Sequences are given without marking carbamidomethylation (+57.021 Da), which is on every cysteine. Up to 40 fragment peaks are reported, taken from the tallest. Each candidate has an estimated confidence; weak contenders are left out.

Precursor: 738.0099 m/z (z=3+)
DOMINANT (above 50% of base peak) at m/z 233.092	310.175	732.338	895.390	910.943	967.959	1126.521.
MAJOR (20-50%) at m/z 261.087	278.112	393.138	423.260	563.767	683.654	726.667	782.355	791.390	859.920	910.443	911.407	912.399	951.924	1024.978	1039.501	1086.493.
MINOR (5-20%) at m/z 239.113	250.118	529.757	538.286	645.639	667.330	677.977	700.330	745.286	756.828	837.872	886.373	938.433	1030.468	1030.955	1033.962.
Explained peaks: 310.175 [y2]; 423.260 [y3]; 538.286 [y4]; 667.330 [y5]; 782.355 [y6]; 911.407 [y7]; 1039.501 [y8]; 1126.521 [y9]; 563.767 [y9++]; 791.390 [y12++]; 859.920 [y13++]; 910.443 [y14++]; 967.959 [y15++]; 645.639 [y15+++]; 1024.978 [y16++]; 683.654 [y16+++]; 278.112 [b2]; 393.138 [b3]; 745.286 [b6]; 1086.493 [b8]; 837.872 [b13++]; 895.390 [b14++]; 951.924 [b15++]; 261.087 [b2-NH3]; 886.373 [b14-H2O++]; 250.118 [a2]; 732.338 [precursor-NH3+++]; 239.113 [internal TH]; 910.943 [y14++ M+1]
Shortlist:
1. YNDTHNK[GG]VSKEDEDIYK: 0.99
Molecular formula: C94H142N26O36; Calculated monoisotopic mass: 2211.0080 Da; Explained intensity: 84%; Backbone bonds with an ion: 14 of 16; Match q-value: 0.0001; Source protein: Serine/threonine-protein kinase PLK2 (Plk2, P53351); Protein positions: 378-394; Taxon: Mus musculus; Stretches of unproven order: K7-V8, Y16-K17

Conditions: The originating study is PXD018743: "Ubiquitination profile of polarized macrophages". The biological material was derived from Mus musculus. Sample details: material: macrophages; treatment: lipopolysaccharide; extract: K-ε-GG ubiquitin remnant peptide enrichment. The proteins were cleaved with trypsin. Fragmentation: HCD; instrument: Q Exactive.